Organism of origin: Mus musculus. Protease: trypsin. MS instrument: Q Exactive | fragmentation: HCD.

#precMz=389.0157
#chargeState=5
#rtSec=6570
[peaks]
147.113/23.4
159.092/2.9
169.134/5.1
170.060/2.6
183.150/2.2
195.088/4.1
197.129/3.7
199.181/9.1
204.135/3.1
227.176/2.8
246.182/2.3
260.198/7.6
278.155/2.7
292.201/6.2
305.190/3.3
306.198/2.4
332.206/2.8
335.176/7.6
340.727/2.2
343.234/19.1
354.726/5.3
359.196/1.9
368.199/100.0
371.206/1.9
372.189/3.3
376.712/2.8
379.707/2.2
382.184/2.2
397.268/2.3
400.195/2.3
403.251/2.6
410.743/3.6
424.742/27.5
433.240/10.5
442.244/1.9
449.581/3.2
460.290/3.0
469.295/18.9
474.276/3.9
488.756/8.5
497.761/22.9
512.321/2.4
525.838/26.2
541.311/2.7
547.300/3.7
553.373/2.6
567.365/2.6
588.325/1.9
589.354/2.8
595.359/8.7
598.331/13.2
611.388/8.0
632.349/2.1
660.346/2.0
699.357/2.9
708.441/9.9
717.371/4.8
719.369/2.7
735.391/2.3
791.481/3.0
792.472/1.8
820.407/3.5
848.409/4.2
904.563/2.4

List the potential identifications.
  HGVGRIDIVENRFIGMK: 99%

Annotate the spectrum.
| m/z | ion |
|---|---|
| 147.113 | y1 |
| 195.088 | b2 |
| 278.155 | y2 |
| 335.176 | y3 |
| 359.196 | b7-H2O²⁺ |
| 368.199 | b7²⁺ |
| 382.184 | ENR-H2O internal |
| 400.195 | ENR internal |
| 424.742 | b8²⁺ |
| 433.240 | y7²⁺ |
| 442.244 | GRID internal |
| 449.581 | b12³⁺ |
| 474.276 | b9²⁺ |
| 488.756 | y8-H2O²⁺ |
| 497.761 | y8²⁺ |
| 547.300 | y9²⁺ |
| 735.391 | b7 |

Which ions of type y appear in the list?
y1, y2, y3, y7, y8 and y9.

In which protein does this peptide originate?
Argininosuccinate synthase (Ass1, P16460), residues 261 to 277.